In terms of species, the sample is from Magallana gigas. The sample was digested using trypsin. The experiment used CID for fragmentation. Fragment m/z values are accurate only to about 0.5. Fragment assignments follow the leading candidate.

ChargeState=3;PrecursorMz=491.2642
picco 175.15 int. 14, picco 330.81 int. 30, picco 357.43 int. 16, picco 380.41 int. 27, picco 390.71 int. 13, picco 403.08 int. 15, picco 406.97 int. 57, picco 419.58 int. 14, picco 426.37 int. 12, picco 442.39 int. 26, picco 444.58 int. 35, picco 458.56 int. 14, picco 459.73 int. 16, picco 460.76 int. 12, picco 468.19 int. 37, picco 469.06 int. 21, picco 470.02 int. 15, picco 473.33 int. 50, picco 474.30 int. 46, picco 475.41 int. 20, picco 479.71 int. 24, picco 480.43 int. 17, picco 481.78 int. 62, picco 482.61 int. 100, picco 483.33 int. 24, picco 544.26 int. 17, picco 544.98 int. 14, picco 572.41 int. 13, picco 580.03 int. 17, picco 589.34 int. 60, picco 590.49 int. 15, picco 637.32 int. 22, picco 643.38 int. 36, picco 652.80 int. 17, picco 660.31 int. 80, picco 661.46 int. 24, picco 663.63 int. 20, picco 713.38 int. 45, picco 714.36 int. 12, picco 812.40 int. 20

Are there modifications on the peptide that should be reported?
Nope.

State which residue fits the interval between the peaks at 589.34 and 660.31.
The gap amounts to 70.97; the matching residue is alanine (A) at residue mass 71.04.

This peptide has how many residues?
It contains 14 residues.

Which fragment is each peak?
y5 589.34, y6 +A 660.31, y6++ 330.81, y7++ +V 380.41, y9++ +EA 480.43, y12++ +KAD 637.32, y13+++ +V 458.56, b7 713.38, b7++ 357.43, b8 +V 812.40, b8++ 406.97, b9++ +A 442.39, b13++ 663.63, y5 isotope 590.49, y6 isotope 661.46, b7 isotope 714.36

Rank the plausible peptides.
VVKADEAVANEQAK (99%)

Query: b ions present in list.
b7, b8, b9 and b13.

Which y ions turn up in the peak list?
y5, y6, y7, y9, y12 and y13.

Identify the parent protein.
Dynein axonemal heavy chain 12 (A0A8W8L293), residues 2632 to 2645; number of other genes with the same peptide: 1.

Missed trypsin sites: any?
Missed cleavages: 1; C-terminal to K3.